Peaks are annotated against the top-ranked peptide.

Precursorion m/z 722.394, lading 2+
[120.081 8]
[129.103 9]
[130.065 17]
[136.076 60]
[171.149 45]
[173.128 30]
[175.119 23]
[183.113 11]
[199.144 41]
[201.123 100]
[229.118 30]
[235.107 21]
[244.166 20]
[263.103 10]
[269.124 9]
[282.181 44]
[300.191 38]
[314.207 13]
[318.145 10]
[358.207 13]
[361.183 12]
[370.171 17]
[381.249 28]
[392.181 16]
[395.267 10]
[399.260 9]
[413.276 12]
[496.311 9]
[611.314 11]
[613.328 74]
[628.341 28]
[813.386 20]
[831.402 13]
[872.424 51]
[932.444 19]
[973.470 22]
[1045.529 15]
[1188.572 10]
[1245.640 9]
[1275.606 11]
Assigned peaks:
ion	m/z
y2	244.17
y3	358.21
y6	613.33
y7	831.40
y8	932.44
y9	1045.53
y11	1245.64
b2	199.14
b3	300.19
b4	399.26
y1-H2O	129.10
y7-H2O	813.39
b3-H2O	282.18
b4-H2O	381.25
a2	171.15
int VT-CO	173.13
int VT-H2O	183.11
int VT	201.12
int TVL	314.21
int PGTN	370.17
int VTVL	413.28
Putative peptide: VVTVLTW(diox)PGTNPK
Est. probability: 90%
Modified residues: dioxidation on W7
Formula: C66H106N16O20
Calculated mass: 1442.7769 Da
Intensity explained: 61%
Bonds covered: 8 of 12
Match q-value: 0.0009
From protein: N-acyl-aliphatic-L-amino acid amidohydrolase (ACY1, F6REA4)
Neutral mass: 1442.773 Da
Order not shown by the fragments: P8-T10, P12-K13

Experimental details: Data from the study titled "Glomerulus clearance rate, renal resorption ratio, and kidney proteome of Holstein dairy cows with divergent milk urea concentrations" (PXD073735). In terms of species, the sample is from Bos taurus. Experimental condition: strain: German Holstein; material: kidney cortex and medulla; medium: total mixed ration, 15% crude protein. The enzyme used for digestion was trypsin. MS instrument: Q Exactive HF.